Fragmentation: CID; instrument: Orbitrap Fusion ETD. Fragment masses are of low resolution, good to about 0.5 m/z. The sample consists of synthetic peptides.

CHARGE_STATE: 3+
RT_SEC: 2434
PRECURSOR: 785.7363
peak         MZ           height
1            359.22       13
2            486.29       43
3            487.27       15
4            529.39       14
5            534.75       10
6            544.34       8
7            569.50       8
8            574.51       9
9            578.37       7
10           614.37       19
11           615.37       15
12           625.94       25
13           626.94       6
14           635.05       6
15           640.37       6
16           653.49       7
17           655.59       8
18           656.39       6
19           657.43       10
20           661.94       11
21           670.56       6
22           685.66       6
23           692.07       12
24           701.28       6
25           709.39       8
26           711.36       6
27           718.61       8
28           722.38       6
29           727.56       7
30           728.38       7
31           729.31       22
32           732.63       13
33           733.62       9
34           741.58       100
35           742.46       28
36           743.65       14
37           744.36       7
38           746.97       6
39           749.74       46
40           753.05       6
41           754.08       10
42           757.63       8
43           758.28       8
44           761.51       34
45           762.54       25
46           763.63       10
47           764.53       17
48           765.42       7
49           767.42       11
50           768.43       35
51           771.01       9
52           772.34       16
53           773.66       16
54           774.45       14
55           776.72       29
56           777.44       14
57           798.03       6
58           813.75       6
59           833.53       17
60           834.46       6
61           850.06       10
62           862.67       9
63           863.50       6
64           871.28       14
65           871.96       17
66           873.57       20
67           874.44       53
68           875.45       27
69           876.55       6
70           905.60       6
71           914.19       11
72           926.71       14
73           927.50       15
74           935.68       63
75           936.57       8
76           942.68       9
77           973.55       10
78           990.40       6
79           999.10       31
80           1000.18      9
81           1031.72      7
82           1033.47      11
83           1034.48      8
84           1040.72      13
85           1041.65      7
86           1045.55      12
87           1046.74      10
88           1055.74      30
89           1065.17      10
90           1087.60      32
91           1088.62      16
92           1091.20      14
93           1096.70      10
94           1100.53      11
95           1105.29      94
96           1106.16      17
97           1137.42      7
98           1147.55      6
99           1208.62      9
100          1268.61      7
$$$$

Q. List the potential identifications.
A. LLLLHGADPDYNC[Carbamidomethyl]TDQGLLAR [good]

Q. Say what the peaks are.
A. 359.22 = y3; 529.39 = y5; 574.51 = y10^2; 640.37 = y6-NH3; 657.43 = y6; 661.94 = b12^2; 718.61 = b7; 772.34 = y7; 833.53 = b8; 834.46 = b8 M+1; 850.06 = b15^2; 873.57 = y8; 914.19 = b16^2; 942.68 = b17^2; 999.10 = b18^2; 1033.47 = y9; 1034.48 = y9 M+1; 1045.55 = b10; 1055.74 = b19^2; 1065.17 = y19^2; 1091.20 = b20^2; 1147.55 = y10; 1208.62 = b11

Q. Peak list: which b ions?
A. b7, b8, b10, b11, b12, b15, b16, b17, b18, b19 and b20.

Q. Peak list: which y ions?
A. y3, y5, y6, y7, y8, y9, y10 and y19.

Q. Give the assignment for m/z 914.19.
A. The ion b16^2 gives the peak at m/z 914.19; it corresponds to the first 16 residues (LLLLHGADPDYNCTDQ), charge 2+.